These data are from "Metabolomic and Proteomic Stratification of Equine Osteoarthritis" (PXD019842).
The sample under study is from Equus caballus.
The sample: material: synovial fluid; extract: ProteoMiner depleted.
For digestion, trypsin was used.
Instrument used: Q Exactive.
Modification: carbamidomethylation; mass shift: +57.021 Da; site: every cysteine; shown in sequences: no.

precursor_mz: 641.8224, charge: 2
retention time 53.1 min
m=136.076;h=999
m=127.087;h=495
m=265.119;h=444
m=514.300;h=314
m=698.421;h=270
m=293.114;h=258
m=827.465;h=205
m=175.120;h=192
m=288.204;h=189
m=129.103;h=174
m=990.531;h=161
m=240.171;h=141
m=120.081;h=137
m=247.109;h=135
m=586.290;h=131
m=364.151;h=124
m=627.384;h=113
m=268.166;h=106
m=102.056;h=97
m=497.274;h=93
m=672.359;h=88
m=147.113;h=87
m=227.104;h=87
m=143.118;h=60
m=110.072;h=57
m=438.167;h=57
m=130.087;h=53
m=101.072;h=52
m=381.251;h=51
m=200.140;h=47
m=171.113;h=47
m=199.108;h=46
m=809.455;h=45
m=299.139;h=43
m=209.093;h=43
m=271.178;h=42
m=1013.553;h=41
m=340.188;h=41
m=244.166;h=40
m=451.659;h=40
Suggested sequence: EYYEALPELR [0.99]
Modified residues: none; Calculated monoisotopic mass: 1281.6241 Da; Precursor mass error: +4.8 ppm; Intensity explained: 65%; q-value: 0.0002; Source protein: Alpha-1,4 glucan phosphorylase (PYGL, A0A9L0TSV9); Location: 731-740; Taxon: Equus caballus; Observed mass: 1281.630 Da
Peak assignments:
mz,ion
102.056,a1
136.076,Imm-Y
175.120,y1
199.108,internal-PE-CO
209.093,internal-PE-H2O
227.104,internal-PE
265.119,a2
271.178,y2-NH3
288.204,y2
293.114,b2
340.188,internal-LPE
364.151,internal-YEA
438.167,b3-H2O
497.274,y4-NH3
514.300,y4
627.384,y5
698.421,y6
809.455,y7-H2O
827.465,y7
990.531,y8